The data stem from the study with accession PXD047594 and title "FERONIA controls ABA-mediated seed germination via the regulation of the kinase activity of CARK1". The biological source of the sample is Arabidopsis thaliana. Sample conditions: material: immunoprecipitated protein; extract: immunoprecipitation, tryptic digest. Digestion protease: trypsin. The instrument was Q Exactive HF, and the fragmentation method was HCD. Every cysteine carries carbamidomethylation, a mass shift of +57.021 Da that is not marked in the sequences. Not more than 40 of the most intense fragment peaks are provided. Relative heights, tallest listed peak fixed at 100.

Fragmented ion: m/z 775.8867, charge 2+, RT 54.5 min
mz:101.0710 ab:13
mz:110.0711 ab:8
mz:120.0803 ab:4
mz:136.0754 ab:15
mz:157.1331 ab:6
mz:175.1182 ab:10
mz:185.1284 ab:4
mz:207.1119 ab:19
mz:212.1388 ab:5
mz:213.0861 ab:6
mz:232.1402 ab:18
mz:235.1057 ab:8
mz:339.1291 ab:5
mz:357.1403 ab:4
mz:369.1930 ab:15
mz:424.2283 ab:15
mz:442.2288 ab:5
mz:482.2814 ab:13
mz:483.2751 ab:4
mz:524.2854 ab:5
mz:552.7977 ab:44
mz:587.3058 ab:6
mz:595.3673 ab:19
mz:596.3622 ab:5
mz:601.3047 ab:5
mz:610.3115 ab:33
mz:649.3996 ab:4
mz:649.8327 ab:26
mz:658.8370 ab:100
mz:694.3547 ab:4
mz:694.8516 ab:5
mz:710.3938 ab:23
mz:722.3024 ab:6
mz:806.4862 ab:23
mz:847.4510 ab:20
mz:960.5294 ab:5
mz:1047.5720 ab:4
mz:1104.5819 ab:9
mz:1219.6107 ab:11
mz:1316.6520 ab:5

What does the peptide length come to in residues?
14 residues in total.

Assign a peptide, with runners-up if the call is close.
FANNGSLHDILHGR, probability 90%

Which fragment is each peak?
175.1182 (y(1)) | 232.1402 (y(2)) | 369.1930 (y(3)) | 482.2814 (y(4)) | 595.3673 (y(5)) | 710.3938 (y(6)) | 847.4510 (y(7)) | 424.2283 (y(7)^2) | 960.5294 (y(8)) | 1047.5720 (y(9)) | 524.2854 (y(9)^2) | 1104.5819 (y(10)) | 552.7977 (y(10)^2) | 601.3047 (y(11)-NH3^2) | 110.0711 (H immonium) | 120.0803 (F immonium)

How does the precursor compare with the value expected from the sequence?
Referenced to the computed m/z of 775.8948, the error is -10.4 ppm.

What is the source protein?
Probable receptor-like protein kinase At2g47060 (At2g47060, O80719), residues 147 to 160 (not unique: other genes encoding it, 3).